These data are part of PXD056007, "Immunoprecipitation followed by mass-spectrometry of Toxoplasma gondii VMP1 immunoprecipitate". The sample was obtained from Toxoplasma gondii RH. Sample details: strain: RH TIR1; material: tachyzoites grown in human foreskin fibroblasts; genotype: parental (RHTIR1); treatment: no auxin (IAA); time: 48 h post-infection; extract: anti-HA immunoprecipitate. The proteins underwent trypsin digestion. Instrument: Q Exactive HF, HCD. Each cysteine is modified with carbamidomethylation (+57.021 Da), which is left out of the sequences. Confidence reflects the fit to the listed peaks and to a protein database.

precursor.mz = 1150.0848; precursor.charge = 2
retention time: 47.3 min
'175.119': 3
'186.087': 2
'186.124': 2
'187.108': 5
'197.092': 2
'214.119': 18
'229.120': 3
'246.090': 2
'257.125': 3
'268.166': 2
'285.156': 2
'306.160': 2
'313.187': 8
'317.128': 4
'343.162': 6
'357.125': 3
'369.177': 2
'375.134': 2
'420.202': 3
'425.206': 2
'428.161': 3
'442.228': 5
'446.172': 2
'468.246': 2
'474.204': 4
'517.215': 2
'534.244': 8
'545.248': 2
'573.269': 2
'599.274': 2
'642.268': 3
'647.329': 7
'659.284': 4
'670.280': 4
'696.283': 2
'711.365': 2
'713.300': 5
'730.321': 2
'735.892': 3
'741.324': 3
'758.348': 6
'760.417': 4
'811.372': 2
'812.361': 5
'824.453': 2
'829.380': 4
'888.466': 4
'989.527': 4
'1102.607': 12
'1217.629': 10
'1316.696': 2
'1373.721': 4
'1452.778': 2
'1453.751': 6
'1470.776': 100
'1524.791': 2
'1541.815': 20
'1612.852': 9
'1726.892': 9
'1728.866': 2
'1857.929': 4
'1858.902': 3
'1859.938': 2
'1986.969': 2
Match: VNVEMNAAPGVDLTQLLNNMR (0.99)
Modifications: none
Formula: C96H163N29O32S2
Calculated monoisotopic mass: 2298.1460 Da
Precursor error: +3.9 ppm
Bonds covered: 19 of 20
Source protein: Keratin, type I cytoskeletal 10 (KRT10, P13645)
Position in protein: 302-322
Taxon: Homo sapiens
Measured neutral mass: 2298.155 Da
Fragment ions: y1 175.12 | y2 306.16 | y3 420.20 | y4 534.24 | y5 647.33 | y6 760.42 | y7 888.47 | y8 989.53 | y9 1102.61 | y10 1217.63 | y11 1316.70 | y12 1373.72 | y13 1470.78 | y13 2+ 735.89 | y14 1541.82 | y15 1612.85 | y16 1726.89 | y17 1857.93 | y18 1986.97 | b2 214.12 | b3 313.19 | b4 442.23 | b5 573.27 | b7 758.35 | b8 829.38 | y4-NH3 517.22 | y13-H2O 1452.78 | y13-NH3 1453.75 | y14-NH3 1524.79 | b2-NH3 197.09 | b4-NH3 425.21 | b6-NH3 670.28 | b7-NH3 741.32 | b8-H2O 811.37 | b8-NH3 812.36 | a2 186.12 | internal NA 186.09 | internal VE 229.12 | internal MN 246.09 | internal NAA 257.13 | internal MNA 317.13 | internal NVE 343.16 | internal EMN-H2O 357.13 | internal PGVD 369.18 | internal EMN 375.13 | internal EMNA 446.17 | internal NVEM 474.20